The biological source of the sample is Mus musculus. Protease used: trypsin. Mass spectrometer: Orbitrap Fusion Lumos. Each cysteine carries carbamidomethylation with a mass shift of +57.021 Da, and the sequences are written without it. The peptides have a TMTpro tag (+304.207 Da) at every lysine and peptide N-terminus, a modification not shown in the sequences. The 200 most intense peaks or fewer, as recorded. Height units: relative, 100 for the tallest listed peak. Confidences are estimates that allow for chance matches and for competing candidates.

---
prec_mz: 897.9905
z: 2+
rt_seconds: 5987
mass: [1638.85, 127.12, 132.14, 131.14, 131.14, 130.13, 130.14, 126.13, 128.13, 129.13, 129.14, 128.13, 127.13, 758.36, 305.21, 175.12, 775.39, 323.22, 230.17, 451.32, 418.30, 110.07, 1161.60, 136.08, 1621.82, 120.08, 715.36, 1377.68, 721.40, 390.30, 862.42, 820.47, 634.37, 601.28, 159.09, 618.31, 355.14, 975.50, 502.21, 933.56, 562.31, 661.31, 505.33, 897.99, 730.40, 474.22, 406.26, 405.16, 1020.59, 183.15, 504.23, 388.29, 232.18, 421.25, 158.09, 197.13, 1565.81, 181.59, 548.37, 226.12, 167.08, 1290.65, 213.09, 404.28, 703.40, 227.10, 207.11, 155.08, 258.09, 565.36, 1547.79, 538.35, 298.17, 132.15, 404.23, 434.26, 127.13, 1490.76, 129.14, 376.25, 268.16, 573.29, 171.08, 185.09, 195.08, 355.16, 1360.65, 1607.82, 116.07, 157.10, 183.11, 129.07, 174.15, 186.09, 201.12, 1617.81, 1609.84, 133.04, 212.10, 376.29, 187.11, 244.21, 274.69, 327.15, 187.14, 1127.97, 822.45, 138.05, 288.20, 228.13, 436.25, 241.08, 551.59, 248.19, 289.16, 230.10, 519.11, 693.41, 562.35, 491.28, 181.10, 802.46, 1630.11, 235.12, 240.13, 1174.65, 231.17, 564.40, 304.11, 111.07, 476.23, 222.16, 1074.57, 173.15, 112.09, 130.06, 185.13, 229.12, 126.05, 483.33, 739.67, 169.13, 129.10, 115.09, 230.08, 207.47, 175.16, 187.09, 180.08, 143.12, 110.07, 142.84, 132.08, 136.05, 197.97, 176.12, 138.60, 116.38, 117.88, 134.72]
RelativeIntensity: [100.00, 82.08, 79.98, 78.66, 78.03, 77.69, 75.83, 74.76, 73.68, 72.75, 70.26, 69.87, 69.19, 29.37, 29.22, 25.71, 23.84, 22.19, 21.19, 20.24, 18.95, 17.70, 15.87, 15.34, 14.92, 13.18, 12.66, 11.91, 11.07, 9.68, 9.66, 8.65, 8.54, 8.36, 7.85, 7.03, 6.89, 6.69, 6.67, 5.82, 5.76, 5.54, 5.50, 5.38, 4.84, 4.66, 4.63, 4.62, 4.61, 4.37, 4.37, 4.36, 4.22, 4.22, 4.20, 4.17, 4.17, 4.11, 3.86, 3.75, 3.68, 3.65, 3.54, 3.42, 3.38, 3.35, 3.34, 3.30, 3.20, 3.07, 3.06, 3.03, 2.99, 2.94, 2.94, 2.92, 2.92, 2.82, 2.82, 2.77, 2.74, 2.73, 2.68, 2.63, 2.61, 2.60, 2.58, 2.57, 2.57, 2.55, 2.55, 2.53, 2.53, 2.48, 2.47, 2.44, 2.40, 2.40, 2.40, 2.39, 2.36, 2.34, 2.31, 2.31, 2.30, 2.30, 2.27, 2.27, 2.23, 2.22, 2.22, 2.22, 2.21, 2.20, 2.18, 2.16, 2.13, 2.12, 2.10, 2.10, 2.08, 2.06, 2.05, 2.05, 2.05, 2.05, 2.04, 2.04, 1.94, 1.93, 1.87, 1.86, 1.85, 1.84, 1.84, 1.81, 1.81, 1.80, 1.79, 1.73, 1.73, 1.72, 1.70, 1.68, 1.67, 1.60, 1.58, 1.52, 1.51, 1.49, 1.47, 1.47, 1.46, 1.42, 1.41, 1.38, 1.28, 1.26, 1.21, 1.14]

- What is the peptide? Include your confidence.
  LSESVLSPPCFVR
Confidence: 99%

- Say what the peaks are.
  Imm-R-NH3 at 112.09; Imm-F at 120.08; reporter ion at 126.13; reporter ion at 127.12; reporter ion at 127.13; reporter ion at 127.13; reporter ion at 128.13; reporter ion at 128.13; reporter ion at 129.13; reporter ion at 129.14; reporter ion at 129.14; reporter ion at 130.13; reporter ion at 130.14; reporter ion at 131.14; reporter ion at 131.14; reporter ion at 132.14; reporter ion at 132.15; Imm-C(cam) at 133.04; y1-NH3 at 158.09; y1 at 175.12; y1 iso1 at 176.12; internal LSP at 298.17; internal SES at 304.11; tag ion at 305.21; internal PPC at 355.14; a1 at 390.30; y3-NH3 at 404.23; internal PCF at 405.16; b1 at 418.30; y3 at 421.25; internal PPCF at 502.21; internal PCFV at 504.23; b2 at 505.33; internal PPCFV at 601.28; b3 at 634.37; y5-NH3 at 661.31; a4 at 693.41; b4-H2O at 703.40; b4 at 721.40; y6-NH3 at 758.36; y6 at 775.39; b5-H2O at 802.46; b5 at 820.47; y7 at 862.42; parent++ at 897.99; b6 at 933.56; y8 at 975.50; b7 at 1020.59; y9 at 1074.57; y10 at 1161.60; y11 at 1290.65; y12-NH3 at 1360.65; y12 at 1377.68

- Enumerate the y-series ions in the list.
  y1, y3, y6, y7, y8, y9, y10, y11 and y12.

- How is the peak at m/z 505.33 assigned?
  Ion: b2. m/z: 505.33. Corresponds to the first 2 residues (LS), charge 1+.

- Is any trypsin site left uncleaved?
  No, none.